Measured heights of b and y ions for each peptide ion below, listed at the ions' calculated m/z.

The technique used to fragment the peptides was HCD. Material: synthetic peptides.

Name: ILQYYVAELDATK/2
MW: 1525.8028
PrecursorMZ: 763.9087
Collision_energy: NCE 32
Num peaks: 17
147.113 10 y1
227.175 46 b2
248.160 15 y2
319.198 25 y3
355.234 54 b3
423.732 1 y8²⁺
434.225 32 y4
518.297 8 b4
547.309 36 y5
676.351 33 y6
681.361 2 b5
747.388 100 y7
846.457 74 y8
1009.520 87 y9
1172.583 84 y10
1300.642 25 y11
1413.726 4 y12

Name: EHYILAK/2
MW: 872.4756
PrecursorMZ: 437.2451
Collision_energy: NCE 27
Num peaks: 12
147.113 59 y1
218.150 58 y2
267.109 54 b2
331.234 47 y3
372.724 68 y6²⁺
430.172 34 b3
444.318 29 y4
543.256 23 b4
607.381 100 y5
656.340 18 b5
727.377 12 b6
744.440 2 y6

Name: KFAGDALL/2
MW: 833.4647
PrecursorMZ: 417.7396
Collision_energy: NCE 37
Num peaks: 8
132.102 100 y1
245.186 11 y2
276.171 8 b2
347.208 13 b3
404.229 11 b4
519.256 33 b5
590.293 37 b6
703.377 5 b7

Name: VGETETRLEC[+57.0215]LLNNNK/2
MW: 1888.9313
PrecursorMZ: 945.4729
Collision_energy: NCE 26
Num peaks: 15
261.156 38 y2
375.199 46 y3
489.242 100 y4
602.326 22 y5
687.862 15 y11²⁺
715.410 13 y6
802.907 23 y13²⁺
815.399 37 b14²⁺
875.440 52 y7
895.939 37 y15²⁺
1015.505 80 b9
1288.620 55 b11
1401.704 97 b12
1515.747 19 b13
1629.790 16 b14

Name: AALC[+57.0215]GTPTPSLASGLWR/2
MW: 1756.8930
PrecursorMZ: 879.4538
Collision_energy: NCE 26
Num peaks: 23
175.119 2 y1
256.166 4 b3
361.198 2 y2
416.196 5 b4
473.218 2 b5
493.775 3 y9²⁺
531.304 3 y4
574.265 12 b6
592.825 4 y11²⁺
618.336 5 y5
643.349 1 y12²⁺
689.373 5 y6
751.875 6 y14²⁺
772.366 2 b8
802.457 3 y7
808.417 7 y15²⁺
986.542 26 y9
1069.535 1 b11
1087.589 3 y10
1184.642 100 y11
1285.690 5 y12
1342.711 21 y13
1502.742 5 y14

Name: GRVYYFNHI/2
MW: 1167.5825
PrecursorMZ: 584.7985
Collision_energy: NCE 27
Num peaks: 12
132.102 2 y1
214.130 2 b2
269.161 26 y2
383.204 4 y3
476.262 3 b4
519.251 53 b8²⁺
530.272 3 y4
639.325 10 b5
693.336 3 y5
786.393 17 b6
900.436 100 b7
1037.495 7 b8

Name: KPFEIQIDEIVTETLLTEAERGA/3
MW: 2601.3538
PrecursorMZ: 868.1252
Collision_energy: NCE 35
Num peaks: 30
147.076 3 y2
226.155 4 b2
303.178 25 y3
372.208 2 b6²⁺
373.223 3 b3
432.220 19 y4
502.266 5 b4
503.257 42 y5
550.785 22 b9²⁺
607.327 15 b10²⁺
615.350 12 b5
632.300 39 y6
656.861 9 b11²⁺
707.385 11 b12²⁺
733.348 100 y7
743.409 11 b6
771.906 2 b13²⁺
822.430 4 b14²⁺
846.432 81 y8
856.493 11 b7
959.516 21 y9
971.520 10 b8
1060.563 19 y10
1100.562 34 b9
1189.606 9 y11
1213.646 26 b10
1290.654 13 y12
1312.715 15 b11
1389.722 2 y13
1413.762 2 b12